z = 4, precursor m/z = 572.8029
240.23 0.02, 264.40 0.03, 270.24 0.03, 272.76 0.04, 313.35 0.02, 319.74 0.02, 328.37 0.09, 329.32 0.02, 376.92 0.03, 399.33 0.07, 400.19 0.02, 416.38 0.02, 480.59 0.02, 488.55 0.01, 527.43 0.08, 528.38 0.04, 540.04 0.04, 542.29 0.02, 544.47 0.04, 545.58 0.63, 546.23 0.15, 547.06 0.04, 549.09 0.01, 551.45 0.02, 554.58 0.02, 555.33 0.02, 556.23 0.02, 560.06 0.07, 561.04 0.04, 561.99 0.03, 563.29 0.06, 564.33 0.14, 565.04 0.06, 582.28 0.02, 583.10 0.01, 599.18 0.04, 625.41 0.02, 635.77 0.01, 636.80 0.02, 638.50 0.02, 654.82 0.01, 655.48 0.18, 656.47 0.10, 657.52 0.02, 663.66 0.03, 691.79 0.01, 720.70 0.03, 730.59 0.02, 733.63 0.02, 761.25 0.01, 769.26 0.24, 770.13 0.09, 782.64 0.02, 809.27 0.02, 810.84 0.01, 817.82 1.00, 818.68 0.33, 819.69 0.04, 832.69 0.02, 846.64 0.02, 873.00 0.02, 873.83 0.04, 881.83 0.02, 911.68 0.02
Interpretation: RIEQQPPNETIEEVHEVLK
Assignment confidence: 99%
Modified residues: none; Elemental formula: C99H162N28O34; Calculated mass: 2287.1808 Da; Precursor error: +0.7 ppm; Cleavages seen: 8 of 18; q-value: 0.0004; Stretches of unproven order: R1-I2, T10-K19
Peak identities: b4++ = 264.40 | b2 = 270.24 | b5++ = 328.37 | b6++ = 376.92 | b3 = 399.33 | b3 isotope = 400.19 | b4 = 527.43 | b4 isotope = 528.38 | y14+++ = 545.58 | y10++ = 599.18 | b5 = 655.48 | b5 isotope = 656.47 | y11++ = 663.66 | y12++ = 720.70 | y13++ = 769.26 | y14++ = 817.82

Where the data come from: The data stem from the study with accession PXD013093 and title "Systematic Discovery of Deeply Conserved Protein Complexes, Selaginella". The analysed material came from Selaginella moellendorffii. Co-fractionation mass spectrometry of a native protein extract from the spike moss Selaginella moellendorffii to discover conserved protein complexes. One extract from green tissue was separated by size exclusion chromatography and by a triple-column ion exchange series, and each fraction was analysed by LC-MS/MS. Conditions of this sample: run type: fraction series; material: green tissue; extract: native protein extract, size exclusion chromatography; fraction: SEC fraction 06. Protein cleavage by trypsin. Spectra from Orbitrap Fusion Lumos. Expect fragment mass errors of up to 0.5 m/z.